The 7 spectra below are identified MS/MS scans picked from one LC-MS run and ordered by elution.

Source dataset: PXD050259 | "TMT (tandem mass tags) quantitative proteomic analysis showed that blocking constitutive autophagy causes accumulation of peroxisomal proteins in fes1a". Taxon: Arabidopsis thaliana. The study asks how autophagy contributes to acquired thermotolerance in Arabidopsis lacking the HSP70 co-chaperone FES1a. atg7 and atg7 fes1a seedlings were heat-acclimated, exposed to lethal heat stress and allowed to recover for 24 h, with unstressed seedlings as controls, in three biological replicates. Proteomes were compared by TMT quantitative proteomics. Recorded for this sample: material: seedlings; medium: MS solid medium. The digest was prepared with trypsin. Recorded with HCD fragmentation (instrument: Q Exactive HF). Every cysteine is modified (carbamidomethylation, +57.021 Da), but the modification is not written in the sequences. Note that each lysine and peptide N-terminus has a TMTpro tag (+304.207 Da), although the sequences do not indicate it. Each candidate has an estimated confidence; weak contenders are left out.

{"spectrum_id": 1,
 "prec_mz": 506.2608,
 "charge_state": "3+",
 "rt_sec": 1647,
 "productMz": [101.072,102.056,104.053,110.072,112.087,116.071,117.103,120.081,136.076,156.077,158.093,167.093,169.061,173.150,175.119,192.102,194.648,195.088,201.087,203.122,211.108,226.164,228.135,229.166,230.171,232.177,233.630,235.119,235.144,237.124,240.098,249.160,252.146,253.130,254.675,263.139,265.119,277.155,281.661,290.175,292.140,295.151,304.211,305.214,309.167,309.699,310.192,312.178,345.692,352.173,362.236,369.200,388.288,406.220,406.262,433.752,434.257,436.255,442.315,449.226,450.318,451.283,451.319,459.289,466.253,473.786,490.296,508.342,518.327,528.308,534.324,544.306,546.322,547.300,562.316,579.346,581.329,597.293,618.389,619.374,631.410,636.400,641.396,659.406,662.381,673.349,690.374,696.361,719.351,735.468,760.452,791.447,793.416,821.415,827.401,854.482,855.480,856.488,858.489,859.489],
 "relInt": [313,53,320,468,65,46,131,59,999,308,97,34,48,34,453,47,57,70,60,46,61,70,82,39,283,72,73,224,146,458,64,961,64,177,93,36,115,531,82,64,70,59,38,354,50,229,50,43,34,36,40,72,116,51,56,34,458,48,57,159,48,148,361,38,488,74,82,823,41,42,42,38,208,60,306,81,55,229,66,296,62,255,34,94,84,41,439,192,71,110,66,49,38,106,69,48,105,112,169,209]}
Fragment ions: 175.119 = y_1 +R, 312.178 = y_2 +H, 369.200 = y_3 +G, 466.253 = y_4 +P, 233.630 = y_4(2+), 597.293 = y_5 +M, 696.361 = y_6 +V, 827.401 = y_7 +M, 434.257 = b_1 +E, 562.316 = b_2 +Q, 690.374 = b_3 +Q, 821.415 = b_4 +M, 158.093 = y_1-NH3, 295.151 = y_2-NH3, 352.173 = y_3-NH3, 449.226 = y_4-NH3, 544.306 = b_2-H2O, 673.349 = b_3-NH3, 406.262 = a_1, 534.324 = a_2, 662.381 = a_3, 793.416 = a_4, 292.140 = internal-PGH, 101.072 = immonium Q, 102.056 = immonium E, 104.053 = immonium M, 110.072 = immonium H, 112.087 = immonium R-NH3, 305.214 = whole tag
Proposed sequence: EQQMVMPGHR - very strong
Bond coverage: 9 of 9

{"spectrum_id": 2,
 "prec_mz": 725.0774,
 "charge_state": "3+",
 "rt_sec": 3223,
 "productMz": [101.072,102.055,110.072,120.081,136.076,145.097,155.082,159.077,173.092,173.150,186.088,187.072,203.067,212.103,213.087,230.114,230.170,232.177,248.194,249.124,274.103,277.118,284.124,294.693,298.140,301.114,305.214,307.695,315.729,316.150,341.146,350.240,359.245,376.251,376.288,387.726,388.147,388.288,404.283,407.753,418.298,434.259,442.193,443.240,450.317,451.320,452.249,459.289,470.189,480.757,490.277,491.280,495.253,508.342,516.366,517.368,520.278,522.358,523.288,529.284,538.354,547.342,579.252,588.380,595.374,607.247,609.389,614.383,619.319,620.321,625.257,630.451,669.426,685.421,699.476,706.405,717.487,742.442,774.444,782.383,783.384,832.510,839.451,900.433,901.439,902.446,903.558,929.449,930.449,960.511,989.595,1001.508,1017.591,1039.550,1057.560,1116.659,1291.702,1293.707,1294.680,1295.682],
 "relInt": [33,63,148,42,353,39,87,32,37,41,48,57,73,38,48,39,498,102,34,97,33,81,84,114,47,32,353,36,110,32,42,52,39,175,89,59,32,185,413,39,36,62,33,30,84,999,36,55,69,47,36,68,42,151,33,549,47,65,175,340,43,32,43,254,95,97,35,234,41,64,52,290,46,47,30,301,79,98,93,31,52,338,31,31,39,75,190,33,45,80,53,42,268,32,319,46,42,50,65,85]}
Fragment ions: 451.320 = y_1 +K, 588.380 = y_2 +H, 294.693 = y_2(2+), 774.444 = y_4 +GE, 387.726 = y_4(2+), 452.249 = y_5(2+) +E, 960.511 = y_6 +G, 480.757 = y_6(2+), 1057.560 = y_7 +P, 529.284 = y_7(2+), 404.283 = b_1 +V, 517.368 = b_2 +I, 630.451 = b_3 +L, 717.487 = b_4 +S, 832.510 = b_5 +D, 1017.591 = b_7 +AN, 1116.659 = b_8 +V, 443.240 = y_5-H2O(2+), 1039.550 = y_7-H2O, 520.278 = y_7-H2O(2+), 699.476 = b_4-H2O, 376.288 = a_1, 989.595 = a_7, 155.082 = internal-PG, 159.077 = internal-DA-CO, 186.088 = internal-AN, 187.072 = internal-DA, 203.067 = internal-SD, 274.103 = internal-SDA, 284.124 = internal-PGE, 298.140 = internal-LSD-H2O, 301.114 = internal-DAN, 316.150 = internal-LSD, 341.146 = internal-PGEG, 388.147 = internal-SDAN, 470.189 = internal-PGEGE, 607.247 = internal-PGEGEH, 102.055 = immonium E, 110.072 = immonium H, 305.214 = whole tag
Proposed sequence: VILSDANVPGEGEHK - very strong
Bond coverage: 12 of 14

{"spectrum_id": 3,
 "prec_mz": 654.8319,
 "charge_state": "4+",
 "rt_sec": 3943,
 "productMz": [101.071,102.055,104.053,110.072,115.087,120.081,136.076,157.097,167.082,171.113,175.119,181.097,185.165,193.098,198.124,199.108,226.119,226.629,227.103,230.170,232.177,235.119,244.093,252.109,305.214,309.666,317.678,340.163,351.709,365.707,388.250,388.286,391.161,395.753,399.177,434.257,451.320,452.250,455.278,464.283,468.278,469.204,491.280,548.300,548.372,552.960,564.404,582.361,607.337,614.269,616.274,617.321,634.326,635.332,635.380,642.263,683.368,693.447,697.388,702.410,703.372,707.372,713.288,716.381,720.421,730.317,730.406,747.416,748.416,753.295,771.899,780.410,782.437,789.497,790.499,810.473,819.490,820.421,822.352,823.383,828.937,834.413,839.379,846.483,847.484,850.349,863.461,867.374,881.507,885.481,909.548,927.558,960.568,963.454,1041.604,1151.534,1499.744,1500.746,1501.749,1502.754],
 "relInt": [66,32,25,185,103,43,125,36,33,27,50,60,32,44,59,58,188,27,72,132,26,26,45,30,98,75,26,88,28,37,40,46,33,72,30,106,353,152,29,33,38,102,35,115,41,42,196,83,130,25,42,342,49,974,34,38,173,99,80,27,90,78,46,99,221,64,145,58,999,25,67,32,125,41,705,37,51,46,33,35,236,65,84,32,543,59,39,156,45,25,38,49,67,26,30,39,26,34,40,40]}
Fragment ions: 175.119 = y_1 +R, 703.372 = y_6, 834.413 = y_7 +M, 963.454 = y_8 +E, 1151.534 = y_10 +ST, 452.250 = b_1 +M[Oxidation], 707.372 = b_4 +PSA, 863.461 = b_6 +VG, 101.071 = immonium Q, 102.055 = immonium E, 104.053 = immonium M, 136.076 = immonium Y, 305.214 = whole tag
Proposed sequence: M[Oxidation]PSAVGYQPTLSTEMGTLQER - strong
Bond coverage: 8 of 20

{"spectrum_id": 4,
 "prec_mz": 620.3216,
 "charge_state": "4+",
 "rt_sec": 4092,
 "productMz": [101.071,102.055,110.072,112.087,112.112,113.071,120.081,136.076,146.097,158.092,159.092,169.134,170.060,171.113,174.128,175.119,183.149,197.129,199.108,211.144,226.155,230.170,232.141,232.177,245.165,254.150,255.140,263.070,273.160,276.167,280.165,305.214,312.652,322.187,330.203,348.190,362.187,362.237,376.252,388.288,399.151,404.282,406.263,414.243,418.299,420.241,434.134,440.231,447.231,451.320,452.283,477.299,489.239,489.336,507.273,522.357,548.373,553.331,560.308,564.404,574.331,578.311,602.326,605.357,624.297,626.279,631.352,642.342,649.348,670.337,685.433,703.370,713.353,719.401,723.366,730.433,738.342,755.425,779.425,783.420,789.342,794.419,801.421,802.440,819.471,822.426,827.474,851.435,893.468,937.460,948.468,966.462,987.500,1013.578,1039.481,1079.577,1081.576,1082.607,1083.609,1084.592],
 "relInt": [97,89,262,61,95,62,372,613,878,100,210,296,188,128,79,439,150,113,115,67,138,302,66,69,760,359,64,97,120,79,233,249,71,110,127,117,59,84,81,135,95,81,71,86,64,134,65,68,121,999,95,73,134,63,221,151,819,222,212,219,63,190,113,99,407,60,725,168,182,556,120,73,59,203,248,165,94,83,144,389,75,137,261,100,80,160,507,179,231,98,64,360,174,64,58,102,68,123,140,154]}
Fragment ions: 175.119 = y_1 +R, 232.141 = y_2 +G, 574.331 = y_6, 631.352 = y_7 +G, 827.474 = y_9 +PV, 414.243 = y_9(2+), 1013.578 = y_11 +SV, 362.237 = b_1 +G, 624.297 = b_3 +M[Oxidation]D, 723.366 = b_4 +V, 937.460 = b_6 +VD, 158.092 = y_1-NH3, 112.087 = immonium R-NH3, 305.214 = whole tag
Proposed sequence: GM[Oxidation]DVVDM[Oxidation]GNPLSVPVGGATLGR - very strong
Bond coverage: 10 of 21

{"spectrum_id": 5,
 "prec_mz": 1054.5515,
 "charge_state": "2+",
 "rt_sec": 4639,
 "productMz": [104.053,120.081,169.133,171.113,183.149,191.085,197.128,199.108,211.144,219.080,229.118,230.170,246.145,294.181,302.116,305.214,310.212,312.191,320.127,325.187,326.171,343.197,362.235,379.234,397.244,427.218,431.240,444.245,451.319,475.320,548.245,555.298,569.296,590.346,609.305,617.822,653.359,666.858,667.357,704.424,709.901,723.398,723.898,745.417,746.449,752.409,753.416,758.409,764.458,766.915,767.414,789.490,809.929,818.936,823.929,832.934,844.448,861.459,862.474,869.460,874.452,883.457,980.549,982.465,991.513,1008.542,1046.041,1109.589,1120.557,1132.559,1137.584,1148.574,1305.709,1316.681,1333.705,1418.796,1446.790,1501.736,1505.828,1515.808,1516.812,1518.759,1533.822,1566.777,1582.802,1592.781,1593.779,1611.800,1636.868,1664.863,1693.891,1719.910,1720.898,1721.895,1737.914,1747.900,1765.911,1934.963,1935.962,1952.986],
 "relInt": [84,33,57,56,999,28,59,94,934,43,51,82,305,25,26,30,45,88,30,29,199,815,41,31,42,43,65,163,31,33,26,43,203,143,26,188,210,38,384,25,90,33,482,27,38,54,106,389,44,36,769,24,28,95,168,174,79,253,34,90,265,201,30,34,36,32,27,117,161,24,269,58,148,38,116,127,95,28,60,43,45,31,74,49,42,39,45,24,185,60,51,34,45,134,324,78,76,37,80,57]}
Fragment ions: 246.145 = y_2 +LN, 343.197 = y_3 +P, 444.245 = y_4 +T, 1518.759 = y_13, 362.235 = b_1 +G, 475.320 = b_2 +I, 590.346 = b_3 +D, 746.449 = b_4 +R, 1008.542 = b_6 +DF, 1137.584 = b_7 +E, 617.822 = b_8(2+) +P, 1333.705 = b_9 +V, 667.357 = b_9(2+), 1446.790 = b_10 +L, 723.898 = b_10(2+), 1533.822 = b_11 +S, 767.414 = b_11(2+), 1664.863 = b_12 +M, 832.934 = b_12(2+), 1765.911 = b_13 +T, 883.457 = b_13(2+), 229.118 = y_2-NH3, 325.187 = y_3-H2O, 326.171 = y_3-NH3, 427.218 = y_4-NH3, 1501.736 = y_13-NH3, 844.448 = b_5-NH3, 991.513 = b_6-NH3, 1120.557 = b_7-NH3, 609.305 = b_8-NH3(2+), 1316.681 = b_9-NH3, 1515.808 = b_11-H2O, 758.409 = b_11-H2O(2+), 823.929 = b_12-H2O(2+), 1747.900 = b_13-H2O, 874.452 = b_13-H2O(2+), 980.549 = a_6, 1109.589 = a_7, 1305.709 = a_9, 1418.796 = a_10, 1505.828 = a_11, 1636.868 = a_12, 1737.914 = a_13, 1046.041 = precursor-NH3(2+), 169.133 = internal-PV-CO, 171.113 = internal-TP-CO, 183.149 = internal-PL-CO, 191.085 = internal-SM-CO, 197.128 = internal-PV, 199.108 = internal-TP, 211.144 = internal-PL, 219.080 = internal-SM, 294.181 = internal-TPL-H2O, 302.116 = internal-SMT-H2O, 310.212 = internal-PVL, 312.191 = internal-TPL, 320.127 = internal-SMT, 397.244 = internal-PVLS, 548.245 = internal-RDFE, 104.053 = immonium M, 120.081 = immonium F, 305.214 = whole tag, 1516.812 = b_11-H2O+i
Proposed sequence: GIDRDFEPVLSMTPLN - very strong
Bond coverage: 13 of 15

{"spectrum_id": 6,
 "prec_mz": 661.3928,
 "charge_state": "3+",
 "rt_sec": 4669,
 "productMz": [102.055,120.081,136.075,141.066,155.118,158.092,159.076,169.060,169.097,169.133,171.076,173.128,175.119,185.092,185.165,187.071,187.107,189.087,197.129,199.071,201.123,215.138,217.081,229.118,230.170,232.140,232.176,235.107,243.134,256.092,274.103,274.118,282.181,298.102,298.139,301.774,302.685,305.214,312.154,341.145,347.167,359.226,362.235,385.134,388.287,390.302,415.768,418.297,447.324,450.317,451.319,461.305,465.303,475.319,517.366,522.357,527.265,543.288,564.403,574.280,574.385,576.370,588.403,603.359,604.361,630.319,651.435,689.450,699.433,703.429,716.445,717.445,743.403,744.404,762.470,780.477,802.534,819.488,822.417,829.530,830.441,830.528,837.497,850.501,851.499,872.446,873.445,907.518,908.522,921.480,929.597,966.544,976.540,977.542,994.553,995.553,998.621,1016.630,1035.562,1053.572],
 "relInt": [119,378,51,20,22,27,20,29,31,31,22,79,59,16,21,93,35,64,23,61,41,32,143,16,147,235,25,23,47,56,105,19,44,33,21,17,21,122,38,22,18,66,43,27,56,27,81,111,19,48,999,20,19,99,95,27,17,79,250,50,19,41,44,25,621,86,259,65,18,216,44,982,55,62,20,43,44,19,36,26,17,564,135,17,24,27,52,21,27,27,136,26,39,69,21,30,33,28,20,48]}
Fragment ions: 451.319 = y_1 +K, 564.403 = y_2 +I, 651.435 = y_3 +S, 780.477 = y_4 +E, 837.497 = y_5 +G, 966.544 = y_6 +E, 1053.572 = y_7 +S, 362.235 = b_1 +G, 475.319 = b_2 +L, 604.361 = b_3 +E, 717.445 = b_4 +L, 830.528 = b_5 +L, 929.597 = b_6 +V, 1016.630 = b_7 +S, 762.470 = y_4-H2O, 819.488 = y_5-H2O, 1035.562 = y_7-H2O, 699.433 = b_4-H2O, 998.621 = b_7-H2O, 447.324 = a_2, 576.370 = a_3, 689.450 = a_4, 802.534 = a_5, 159.076 = internal-EG-CO, 169.060 = internal-EG-H2O, 169.097 = internal-VS-H2O, 173.128 = internal-SI-CO, 187.071 = internal-EG, 187.107 = internal-VS, 189.087 = internal-SE-CO, 199.071 = internal-SE-H2O, 201.123 = internal-SI, 215.138 = internal-LE-CO, 217.081 = internal-SE, 243.134 = internal-LE, 256.092 = internal-SEG-H2O, 274.103 = internal-SEG, 102.055 = immonium E, 305.214 = whole tag
Proposed sequence: GLELLVSEGESIK - very strong
Bond coverage: 12 of 12

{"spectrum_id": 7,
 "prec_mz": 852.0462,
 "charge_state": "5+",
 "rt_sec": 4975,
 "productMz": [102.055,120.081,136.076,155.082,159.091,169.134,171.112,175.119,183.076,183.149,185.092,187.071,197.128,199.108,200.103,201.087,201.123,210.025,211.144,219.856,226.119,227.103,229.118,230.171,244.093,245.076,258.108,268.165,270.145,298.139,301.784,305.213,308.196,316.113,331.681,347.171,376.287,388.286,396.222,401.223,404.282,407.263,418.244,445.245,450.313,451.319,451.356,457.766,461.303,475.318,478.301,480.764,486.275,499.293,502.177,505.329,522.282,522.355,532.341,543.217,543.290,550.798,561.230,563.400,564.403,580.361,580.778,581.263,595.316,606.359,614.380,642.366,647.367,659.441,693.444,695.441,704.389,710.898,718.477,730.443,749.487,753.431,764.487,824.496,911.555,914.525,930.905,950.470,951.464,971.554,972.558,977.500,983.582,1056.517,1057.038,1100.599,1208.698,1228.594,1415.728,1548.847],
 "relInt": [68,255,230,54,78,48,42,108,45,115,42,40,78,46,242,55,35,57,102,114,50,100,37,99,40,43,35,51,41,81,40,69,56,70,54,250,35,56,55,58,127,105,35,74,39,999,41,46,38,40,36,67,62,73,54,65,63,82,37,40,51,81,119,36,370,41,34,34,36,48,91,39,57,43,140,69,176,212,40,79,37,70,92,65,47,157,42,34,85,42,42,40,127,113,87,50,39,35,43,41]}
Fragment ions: 451.319 = y_1 +K, 564.403 = y_2 +L, 693.444 = y_3 +E, 764.487 = y_4 +A, 911.555 = y_5 +F, 404.282 = b_1 +V, 475.318 = b_2 +A, 532.341 = b_3 +G, 647.367 = b_4 +D, 704.389 = b_5 +G, 914.525 = b_7 +PL, 971.554 = b_8 +G, 1100.599 = b_9 +E, 376.287 = a_1, 244.093 = internal-AGD, 268.165 = internal-GPL, 298.139 = internal-PEA, 561.230 = internal-PGGSFD, 102.055 = immonium E, 120.081 = immonium F, 136.076 = immonium Y, 305.213 = whole tag, 972.558 = b_8+i
Proposed sequence: VAGDGPLGESEDLLYPGGSFDPLGLATDPEAFAELK - strong
Bond coverage: 13 of 35